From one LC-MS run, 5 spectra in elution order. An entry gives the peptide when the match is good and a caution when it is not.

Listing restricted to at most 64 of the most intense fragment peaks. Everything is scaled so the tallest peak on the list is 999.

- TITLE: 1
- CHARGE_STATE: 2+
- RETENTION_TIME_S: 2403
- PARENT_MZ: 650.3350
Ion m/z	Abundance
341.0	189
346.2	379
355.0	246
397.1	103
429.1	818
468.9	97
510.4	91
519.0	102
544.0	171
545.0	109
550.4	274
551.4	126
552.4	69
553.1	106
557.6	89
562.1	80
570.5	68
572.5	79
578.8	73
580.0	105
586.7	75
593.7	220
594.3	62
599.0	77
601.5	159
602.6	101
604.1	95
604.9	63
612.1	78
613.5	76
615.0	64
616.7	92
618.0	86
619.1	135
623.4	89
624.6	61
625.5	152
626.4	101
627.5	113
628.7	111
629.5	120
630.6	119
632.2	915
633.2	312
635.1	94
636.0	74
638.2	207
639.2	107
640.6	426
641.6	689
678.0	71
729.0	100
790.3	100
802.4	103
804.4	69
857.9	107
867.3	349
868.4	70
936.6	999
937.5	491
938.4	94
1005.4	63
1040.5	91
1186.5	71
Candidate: ISM[Dioxidation]PDVDLHLK 90%
Formula: C56H94N14O19S; Order not fixed by the main ion series: P4-V6, L10-K11
Fragment assignments: 346.2 [b3-H2O] | 397.1 [y3] | 468.9 [y8^2+] | 510.4 [y4] | 550.4 [y9^2+] | 593.7 [y10^2+] | 625.5 [y5] | 641.6 [prec-H2O^2+] | 790.3 [b7] | 936.6 [y8] | 937.5 [y8 isotope] | 1040.5 [b9] | 1186.5 [y10]

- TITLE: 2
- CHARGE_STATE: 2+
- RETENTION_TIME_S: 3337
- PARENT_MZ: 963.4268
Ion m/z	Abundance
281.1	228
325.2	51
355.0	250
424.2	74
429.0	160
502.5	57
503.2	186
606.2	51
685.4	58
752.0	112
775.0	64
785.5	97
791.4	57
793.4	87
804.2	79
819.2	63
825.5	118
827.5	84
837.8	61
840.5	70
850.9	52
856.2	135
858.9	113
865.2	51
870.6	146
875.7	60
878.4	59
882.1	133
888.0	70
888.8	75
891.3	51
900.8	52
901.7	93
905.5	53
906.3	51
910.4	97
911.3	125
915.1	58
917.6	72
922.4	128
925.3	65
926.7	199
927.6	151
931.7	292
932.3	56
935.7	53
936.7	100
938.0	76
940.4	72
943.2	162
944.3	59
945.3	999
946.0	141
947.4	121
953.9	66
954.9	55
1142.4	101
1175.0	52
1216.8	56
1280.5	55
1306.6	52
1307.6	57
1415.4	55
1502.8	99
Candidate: no reliable match

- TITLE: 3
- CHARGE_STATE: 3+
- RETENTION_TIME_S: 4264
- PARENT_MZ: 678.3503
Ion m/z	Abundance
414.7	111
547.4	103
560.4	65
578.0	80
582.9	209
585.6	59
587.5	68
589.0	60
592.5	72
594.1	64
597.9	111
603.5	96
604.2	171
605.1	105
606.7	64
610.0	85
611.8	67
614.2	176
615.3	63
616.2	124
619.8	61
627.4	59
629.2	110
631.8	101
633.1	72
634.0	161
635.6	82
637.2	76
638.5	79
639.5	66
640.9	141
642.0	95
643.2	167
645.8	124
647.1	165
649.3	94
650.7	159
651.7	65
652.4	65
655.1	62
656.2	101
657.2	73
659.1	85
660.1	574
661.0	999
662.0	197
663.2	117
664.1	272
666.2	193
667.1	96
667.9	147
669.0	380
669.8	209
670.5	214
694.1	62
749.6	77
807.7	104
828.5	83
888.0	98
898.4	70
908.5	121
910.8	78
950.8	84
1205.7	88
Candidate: unknown

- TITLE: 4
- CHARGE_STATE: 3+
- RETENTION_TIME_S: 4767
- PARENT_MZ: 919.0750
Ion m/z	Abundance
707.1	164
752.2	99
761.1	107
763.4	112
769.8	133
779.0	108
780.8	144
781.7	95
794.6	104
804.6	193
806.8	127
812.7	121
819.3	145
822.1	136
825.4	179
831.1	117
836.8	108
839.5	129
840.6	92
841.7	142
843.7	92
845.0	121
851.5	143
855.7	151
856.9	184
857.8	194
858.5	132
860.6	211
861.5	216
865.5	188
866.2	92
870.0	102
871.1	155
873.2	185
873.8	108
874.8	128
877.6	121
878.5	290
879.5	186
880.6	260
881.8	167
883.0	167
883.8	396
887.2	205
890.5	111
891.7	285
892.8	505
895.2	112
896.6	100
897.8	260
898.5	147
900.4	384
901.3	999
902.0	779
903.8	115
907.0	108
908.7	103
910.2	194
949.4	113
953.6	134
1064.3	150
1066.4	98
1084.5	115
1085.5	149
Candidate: LSSDEM[Dioxidation]YLLDSGGQYWDGTTDITR 35%
Fragment assignments: 763.4 [y7] | 779.0 [y14^2+] | 878.5 [y8] | 879.5 [y8 isotope] | 892.8 [y16^2+] | 1084.5 [b9]

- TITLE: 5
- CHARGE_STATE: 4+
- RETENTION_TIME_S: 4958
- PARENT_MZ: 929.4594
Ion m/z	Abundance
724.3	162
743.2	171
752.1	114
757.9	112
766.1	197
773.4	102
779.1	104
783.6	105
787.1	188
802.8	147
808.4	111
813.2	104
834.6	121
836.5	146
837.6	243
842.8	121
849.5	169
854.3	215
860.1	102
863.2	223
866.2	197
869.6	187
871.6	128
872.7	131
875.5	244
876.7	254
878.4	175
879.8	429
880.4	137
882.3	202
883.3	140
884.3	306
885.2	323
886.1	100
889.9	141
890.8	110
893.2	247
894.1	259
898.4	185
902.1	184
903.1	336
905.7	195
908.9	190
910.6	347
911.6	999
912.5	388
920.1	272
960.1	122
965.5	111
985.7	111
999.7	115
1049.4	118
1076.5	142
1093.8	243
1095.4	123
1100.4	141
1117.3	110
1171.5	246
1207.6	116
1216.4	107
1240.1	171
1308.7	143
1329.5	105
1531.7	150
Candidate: FTQAGSEVSALLGRIPSAVGYQPTLATDMGTM[Dioxidation]QER 20%; alternatively FTQAGSEVSALLGRIPSAVGYQPTLATDM[Dioxidation]GTMQER 15%
The fragments leave the site open.
Fragment assignments (best match): 766.1 [b15^2+] | 884.3 [y7] | 965.5 [y17^2+] | 1100.4 [y9] | 1117.3 [b22^2+] | 1171.5 [y10] | 1216.4 [b24^2+]

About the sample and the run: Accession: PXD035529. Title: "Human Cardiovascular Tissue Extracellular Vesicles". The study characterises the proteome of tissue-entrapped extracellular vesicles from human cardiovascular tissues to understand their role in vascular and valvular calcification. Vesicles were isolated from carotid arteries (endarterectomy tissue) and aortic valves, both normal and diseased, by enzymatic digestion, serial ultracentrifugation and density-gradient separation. Sample details: organism: Homo sapiens; material: aortic valve tissue extracellular vesicles. The enzyme used for digestion was trypsin. Instrument used: Orbitrap Fusion Lumos. Fragmentation used: CID. Low-resolution MS/MS; allow 0.5 m/z on fragment masses.